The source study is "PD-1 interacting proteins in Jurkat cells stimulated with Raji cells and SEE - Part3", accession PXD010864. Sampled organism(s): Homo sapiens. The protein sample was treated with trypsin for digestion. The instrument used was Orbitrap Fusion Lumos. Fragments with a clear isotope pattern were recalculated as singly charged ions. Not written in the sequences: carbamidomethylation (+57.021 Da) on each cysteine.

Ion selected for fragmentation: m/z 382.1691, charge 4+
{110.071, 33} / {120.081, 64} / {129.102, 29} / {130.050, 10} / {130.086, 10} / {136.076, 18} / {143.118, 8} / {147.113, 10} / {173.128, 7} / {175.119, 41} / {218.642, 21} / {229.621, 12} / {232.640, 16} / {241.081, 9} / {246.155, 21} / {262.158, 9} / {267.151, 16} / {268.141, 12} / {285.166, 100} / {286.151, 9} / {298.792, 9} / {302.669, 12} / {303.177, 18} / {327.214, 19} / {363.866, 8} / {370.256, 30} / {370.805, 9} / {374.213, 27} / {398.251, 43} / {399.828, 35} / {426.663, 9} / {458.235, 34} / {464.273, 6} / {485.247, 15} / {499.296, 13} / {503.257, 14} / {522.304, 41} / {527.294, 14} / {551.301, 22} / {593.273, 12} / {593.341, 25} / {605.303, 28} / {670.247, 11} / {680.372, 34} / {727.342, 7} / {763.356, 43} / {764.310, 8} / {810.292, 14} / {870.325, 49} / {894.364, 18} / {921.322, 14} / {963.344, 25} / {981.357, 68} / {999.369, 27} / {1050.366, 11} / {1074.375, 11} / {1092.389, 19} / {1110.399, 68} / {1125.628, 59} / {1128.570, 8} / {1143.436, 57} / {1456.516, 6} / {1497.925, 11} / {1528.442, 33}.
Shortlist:
* RQLEEAEEEAQR and a calcium ion in place of two protons (+37.947 Da), position not fixed by the fragments - high
Protein: Myosin-9 (MYH9, P35579)
Residues: 1877-1888
Organism: Homo sapiens
Peak identities: 175.119: y1; 268.141: b2-NH3; 285.166: b2; 286.151: y2-NH3; 303.177: y2; 370.256: a3; 374.213: y3; 398.251: b3; 426.663: y7-H2O^2+; 485.247: y4-H2O; 499.296: a4; 503.257: y4; 527.294: b4; 670.247: y5; 870.325: y7; 981.357: y8-H2O; 999.369: y8; 1110.399: y9-H2O